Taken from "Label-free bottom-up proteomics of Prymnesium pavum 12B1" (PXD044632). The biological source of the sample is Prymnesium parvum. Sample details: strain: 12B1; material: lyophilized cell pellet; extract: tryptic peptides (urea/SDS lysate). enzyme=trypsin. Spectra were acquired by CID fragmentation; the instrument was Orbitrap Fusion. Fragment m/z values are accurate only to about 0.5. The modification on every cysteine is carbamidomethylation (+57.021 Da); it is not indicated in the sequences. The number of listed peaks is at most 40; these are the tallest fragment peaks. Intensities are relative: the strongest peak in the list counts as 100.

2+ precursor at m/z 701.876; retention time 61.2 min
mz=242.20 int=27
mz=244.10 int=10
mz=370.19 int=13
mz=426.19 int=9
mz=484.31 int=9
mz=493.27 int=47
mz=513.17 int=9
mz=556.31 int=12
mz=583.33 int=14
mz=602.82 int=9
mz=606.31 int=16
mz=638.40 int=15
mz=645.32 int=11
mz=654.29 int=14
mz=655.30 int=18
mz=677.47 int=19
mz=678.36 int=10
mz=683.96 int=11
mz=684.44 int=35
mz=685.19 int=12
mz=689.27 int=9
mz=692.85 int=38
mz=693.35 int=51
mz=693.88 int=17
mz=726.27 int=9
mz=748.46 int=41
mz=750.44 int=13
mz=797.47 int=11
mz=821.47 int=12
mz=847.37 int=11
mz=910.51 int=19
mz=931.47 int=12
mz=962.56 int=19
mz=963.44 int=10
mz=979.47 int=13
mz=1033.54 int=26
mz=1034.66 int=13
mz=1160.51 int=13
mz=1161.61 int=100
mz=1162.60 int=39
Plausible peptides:
  IQGAADVAAISASTK [confident]
PTMs: none
Protein match: Uncharacterized protein (AB1Y20_001019, A0AB34K9U9)
Location: 239-253
Precursor neutral mass: 1401.737 Da
Residues the ladder does not order: G3-A4, S11-K15
Fragment matches: 493.27 y5, 606.31 y6 +I, 677.47 y7 +A, 748.46 y8 +A, 847.37 y9 +V, 962.56 y10 +D, 1033.54 y11 +A, 1161.61 y13 +GA, 645.32 y14(2+) +Q, 242.20 b2 +IQ, 370.19 b4 +GA, 556.31 b6 +AD, 655.30 b7 +V, 726.27 b8 +A, 797.47 b9 +A, 910.51 b10 +I, 638.40 b7-NH3, 979.47 b11-H2O, 693.35 p-H2O(2+), 678.36 y7 isotope, 963.44 y10 isotope, 1034.66 y11 isotope, 1162.60 y13 isotope